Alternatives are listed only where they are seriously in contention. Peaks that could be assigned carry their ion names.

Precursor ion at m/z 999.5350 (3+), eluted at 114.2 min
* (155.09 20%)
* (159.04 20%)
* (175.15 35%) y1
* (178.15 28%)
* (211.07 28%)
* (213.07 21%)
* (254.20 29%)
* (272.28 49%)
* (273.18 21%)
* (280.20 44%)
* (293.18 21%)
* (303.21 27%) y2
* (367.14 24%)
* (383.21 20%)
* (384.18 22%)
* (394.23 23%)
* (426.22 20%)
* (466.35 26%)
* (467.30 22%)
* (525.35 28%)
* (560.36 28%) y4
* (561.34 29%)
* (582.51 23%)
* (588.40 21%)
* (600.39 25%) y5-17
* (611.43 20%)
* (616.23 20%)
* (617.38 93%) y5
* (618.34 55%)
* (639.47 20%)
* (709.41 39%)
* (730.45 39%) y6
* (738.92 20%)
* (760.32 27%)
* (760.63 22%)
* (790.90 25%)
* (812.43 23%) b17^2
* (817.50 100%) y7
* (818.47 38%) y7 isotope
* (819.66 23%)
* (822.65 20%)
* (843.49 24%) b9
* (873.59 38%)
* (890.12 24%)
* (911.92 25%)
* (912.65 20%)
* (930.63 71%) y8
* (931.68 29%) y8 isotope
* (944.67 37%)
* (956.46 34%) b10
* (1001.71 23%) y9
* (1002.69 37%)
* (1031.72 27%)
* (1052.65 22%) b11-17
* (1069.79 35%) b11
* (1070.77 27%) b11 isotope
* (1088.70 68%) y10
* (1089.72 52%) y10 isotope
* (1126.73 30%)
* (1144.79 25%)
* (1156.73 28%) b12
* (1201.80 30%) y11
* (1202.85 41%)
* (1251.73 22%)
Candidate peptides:
- SGESPTANVLLSPLSVATALSALSLGAE(+57.02)QR (prob. 70%)

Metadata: Digestion protease: trypsin. Which fragmentation method? HCD. Fragments were measured at unit resolution, so match them within 0.5 m/z.